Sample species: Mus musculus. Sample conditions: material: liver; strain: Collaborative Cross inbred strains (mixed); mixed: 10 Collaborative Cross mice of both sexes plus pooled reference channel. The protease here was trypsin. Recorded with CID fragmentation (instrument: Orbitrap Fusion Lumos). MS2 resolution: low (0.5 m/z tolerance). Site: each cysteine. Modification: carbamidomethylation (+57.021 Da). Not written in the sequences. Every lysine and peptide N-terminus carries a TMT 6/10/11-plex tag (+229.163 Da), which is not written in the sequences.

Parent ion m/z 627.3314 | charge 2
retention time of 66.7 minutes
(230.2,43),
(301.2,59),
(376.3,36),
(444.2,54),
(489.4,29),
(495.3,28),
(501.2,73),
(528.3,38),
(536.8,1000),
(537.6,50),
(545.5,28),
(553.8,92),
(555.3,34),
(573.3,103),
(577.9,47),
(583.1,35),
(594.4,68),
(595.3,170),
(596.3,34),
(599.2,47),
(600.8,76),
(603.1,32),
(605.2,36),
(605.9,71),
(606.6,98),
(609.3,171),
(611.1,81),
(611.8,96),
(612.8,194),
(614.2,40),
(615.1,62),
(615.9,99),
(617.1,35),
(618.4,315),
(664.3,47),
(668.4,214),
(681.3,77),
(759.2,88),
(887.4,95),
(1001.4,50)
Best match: MVIWGANAY [high, 99%]
Modified residues: only the fixed ones | Calculated mass: 1252.6477 Da | Error: +0.4 ppm | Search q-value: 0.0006 | Taxon: Mus musculus | Observed mass: 1252.648 Da | Specificity: one end was not made by the enzyme | Order not shown by the fragments: M1-I3, G5-A6, A8-Y9
Assignments:
555.3: b3-H2O
573.3: b3
618.4: prec-H2O 2+
681.3: y6
759.2: b4
887.4: b6
1001.4: b7